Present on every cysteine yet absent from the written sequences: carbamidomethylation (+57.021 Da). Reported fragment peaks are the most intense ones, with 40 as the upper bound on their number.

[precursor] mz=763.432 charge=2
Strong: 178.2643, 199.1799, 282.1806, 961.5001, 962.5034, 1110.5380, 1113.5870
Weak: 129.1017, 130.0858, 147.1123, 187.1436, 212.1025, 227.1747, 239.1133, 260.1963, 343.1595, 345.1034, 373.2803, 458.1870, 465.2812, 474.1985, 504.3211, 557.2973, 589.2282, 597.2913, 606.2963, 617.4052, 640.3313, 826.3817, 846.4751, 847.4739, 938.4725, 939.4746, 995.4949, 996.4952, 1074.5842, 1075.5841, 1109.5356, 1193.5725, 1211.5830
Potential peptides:
1) VSLLPDEQIVGISR, probability 60%
Peak identities: y10 (1113.59); b3-H2O (282.18); y10++ (557.30)

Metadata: Sample details: organism: Papio (baboon). Digest: trypsin. Setup: Orbitrap Fusion Lumos, HCD.